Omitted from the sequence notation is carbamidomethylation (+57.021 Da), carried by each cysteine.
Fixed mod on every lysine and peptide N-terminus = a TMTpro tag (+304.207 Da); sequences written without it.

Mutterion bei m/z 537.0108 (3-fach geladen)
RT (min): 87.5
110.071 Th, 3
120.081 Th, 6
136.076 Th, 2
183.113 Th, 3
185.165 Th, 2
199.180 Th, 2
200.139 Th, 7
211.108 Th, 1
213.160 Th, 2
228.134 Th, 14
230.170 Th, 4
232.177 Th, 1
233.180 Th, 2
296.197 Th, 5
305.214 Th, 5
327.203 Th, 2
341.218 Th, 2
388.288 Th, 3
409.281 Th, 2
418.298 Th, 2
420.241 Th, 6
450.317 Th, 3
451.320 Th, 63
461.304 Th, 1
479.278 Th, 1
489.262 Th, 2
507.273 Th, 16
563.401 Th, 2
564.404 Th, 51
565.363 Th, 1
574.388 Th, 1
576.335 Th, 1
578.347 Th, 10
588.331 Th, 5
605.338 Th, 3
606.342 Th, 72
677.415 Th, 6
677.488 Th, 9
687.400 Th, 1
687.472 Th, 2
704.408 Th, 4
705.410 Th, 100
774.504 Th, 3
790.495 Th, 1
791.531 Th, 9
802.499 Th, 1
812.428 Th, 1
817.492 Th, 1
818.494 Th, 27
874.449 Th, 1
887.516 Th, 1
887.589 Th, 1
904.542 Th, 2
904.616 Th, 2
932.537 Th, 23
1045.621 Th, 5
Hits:
* DSVVLNLLK | 0.99
Matched intensity: 88% | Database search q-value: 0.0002 | Taxon: Rattus norvegicus | Precursor neutral mass: 1608.011 Da | Residues the ladder does not order: none
Matched peaks: b4 705.410; b3 606.342; y1 451.320; y2 564.404; b5 818.494; b6 932.537; b2 507.273; internal-LN 228.134; a3 578.347; y3 677.488; y4 791.531; internal-LN-CO 200.139; a4 677.415; b1 420.241; cleaved tag 305.214; b3-H2O 588.331; b7 1045.621; y4-NH3 774.504; a6 904.542; internal-VL-CO 185.165; internal-LNL 341.218; internal-VLN 327.203; internal-VL 213.160; b2-H2O 489.262; y5 904.616; y5-NH3 887.589; a5 790.495; b4-H2O 687.400; a2 479.278

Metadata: Taxonomy: Rattus norvegicus. Digestion enzyme: trypsin. Source instrument: Q Exactive HF.